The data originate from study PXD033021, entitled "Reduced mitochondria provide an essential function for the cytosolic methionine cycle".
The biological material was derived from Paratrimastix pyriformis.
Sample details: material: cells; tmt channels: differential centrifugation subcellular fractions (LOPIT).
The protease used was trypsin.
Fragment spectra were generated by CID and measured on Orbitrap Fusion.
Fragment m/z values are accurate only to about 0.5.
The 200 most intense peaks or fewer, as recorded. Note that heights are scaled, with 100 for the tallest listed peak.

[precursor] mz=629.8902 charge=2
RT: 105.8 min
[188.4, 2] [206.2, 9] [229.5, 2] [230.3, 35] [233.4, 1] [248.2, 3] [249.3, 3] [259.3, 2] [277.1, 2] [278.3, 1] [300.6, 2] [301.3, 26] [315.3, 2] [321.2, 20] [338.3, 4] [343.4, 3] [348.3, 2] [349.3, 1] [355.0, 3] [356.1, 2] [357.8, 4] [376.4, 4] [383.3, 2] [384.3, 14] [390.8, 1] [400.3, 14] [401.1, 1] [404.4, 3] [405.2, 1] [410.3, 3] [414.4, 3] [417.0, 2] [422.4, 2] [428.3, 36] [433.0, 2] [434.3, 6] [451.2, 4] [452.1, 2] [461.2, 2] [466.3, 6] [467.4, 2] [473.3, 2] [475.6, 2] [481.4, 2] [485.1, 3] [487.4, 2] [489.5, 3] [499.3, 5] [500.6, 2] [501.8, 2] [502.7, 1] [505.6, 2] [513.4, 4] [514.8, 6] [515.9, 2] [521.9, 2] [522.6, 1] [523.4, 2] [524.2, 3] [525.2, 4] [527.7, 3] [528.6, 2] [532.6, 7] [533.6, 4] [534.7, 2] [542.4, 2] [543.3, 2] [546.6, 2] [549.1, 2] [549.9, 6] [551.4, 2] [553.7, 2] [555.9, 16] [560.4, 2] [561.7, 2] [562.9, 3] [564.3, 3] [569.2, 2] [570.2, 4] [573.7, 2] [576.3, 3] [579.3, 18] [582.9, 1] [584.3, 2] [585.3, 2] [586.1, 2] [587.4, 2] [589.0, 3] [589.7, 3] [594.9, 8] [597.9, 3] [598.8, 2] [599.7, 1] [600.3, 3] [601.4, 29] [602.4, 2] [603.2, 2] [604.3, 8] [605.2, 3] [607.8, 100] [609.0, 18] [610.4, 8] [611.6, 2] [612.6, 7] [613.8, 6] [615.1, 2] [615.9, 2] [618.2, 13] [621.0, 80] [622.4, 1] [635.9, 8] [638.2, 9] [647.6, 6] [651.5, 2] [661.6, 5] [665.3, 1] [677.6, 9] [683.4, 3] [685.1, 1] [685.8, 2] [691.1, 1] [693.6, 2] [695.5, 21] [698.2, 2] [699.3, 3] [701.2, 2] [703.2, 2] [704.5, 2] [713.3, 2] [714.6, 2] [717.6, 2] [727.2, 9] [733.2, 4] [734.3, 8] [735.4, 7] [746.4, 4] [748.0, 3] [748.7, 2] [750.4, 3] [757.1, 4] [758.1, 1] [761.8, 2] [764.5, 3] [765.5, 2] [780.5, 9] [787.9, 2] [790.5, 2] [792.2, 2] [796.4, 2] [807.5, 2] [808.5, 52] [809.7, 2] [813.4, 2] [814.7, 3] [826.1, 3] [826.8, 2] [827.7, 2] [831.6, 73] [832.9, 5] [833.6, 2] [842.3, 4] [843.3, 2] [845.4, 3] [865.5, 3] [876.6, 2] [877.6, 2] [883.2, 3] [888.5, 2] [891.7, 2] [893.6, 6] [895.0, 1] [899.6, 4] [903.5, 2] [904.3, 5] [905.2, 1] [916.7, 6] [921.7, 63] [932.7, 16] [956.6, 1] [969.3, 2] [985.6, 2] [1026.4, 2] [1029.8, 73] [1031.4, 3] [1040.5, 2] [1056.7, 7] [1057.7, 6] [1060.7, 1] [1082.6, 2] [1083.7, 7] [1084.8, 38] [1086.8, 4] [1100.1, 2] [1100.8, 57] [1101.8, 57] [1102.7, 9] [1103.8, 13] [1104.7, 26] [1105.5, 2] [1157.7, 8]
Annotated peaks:
321.2: y2-NH3
338.3: y2
400.3: a2
410.3: b2-H2O
428.3: b2
434.3: y3-NH3
451.2: y3
604.3: y5-NH3
605.2: y5-NH3 isotope
621.0: precursor-H2O++
677.6: b5-H2O
695.5: b5
808.5: b6
809.7: b6 isotope
831.6: y7
921.7: b7
932.7: y8
1084.8: b8
ID: (tmt)-PTPIGLIYR (0.99)
Molecular formula: C57[13C]4H100N13[15N]O14; Calculated mass: 1257.7648 Da; Share of listed intensity explained: 31%; Protein: Uncharacterized protein (PAPYR_3225, A0ABQ8UN28); Location: 178-186; Organism: Paratrimastix pyriformis; Stretches of unproven order: P3-G5